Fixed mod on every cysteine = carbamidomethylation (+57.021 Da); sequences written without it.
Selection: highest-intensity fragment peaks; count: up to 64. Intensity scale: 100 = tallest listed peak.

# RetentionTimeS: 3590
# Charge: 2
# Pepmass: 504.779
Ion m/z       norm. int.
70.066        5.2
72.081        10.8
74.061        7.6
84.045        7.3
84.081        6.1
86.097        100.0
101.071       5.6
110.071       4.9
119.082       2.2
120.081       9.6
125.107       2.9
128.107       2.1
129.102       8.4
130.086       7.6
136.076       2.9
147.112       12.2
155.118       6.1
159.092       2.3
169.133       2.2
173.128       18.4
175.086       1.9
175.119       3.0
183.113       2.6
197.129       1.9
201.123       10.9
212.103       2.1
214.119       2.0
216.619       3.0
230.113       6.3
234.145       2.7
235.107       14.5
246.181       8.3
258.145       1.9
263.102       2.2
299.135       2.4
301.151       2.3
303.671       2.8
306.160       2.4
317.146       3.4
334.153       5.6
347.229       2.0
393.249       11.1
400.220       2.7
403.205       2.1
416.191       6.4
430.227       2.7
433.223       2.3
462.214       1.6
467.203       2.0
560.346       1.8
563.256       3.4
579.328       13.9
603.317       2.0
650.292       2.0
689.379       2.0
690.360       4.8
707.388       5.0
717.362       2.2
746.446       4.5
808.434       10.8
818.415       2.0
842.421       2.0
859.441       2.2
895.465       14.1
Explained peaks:
ion	m/z
y1 +K	147.112
y2 +V	246.181
y3 +F	393.249
y4 +W	579.328
y5 +Q	707.388
y6 +T	808.434
y7 +S	895.465
b2 +LS	201.123
b4 +TQ	430.227
y1-18	129.102
y1-17	130.086
y5-17	690.360
b2-18	183.113
a2	173.128
TQ-18 internal	212.103
TQ internal	230.113
STQ-18 internal	299.135
WF-28 internal	306.160
STQ internal	317.146
WF internal	334.153
TQW internal	416.191
WFV internal	433.223
QWF internal	462.214
TQWF internal	563.256
immonium V	72.081
immonium T	74.061
immonium Q-17	84.045
immonium K-17	84.081
immonium L/I	86.097
immonium Q	101.071
immonium F	120.081
immonium W	159.092
Hits:
#1 LSTQWFVK | 0.99
PTMs: none; Elemental formula: C49H73N11O12; Theoretical neutral mass: 1007.5440 Da; Matched intensity: 77%; Bonds covered: 7 of 7; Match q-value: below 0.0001; Source protein: Valine--tRNA ligase (valS, Q8DSL1); Species: Streptococcus mutans; Neutral mass: 1007.543 Da

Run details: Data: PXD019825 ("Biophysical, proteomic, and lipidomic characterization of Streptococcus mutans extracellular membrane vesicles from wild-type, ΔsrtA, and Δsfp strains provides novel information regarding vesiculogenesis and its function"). The sample material stems from Streptococcus mutans serotype C. Peptides were produced with trypsin as the protease. Data were collected on Q Exactive HF.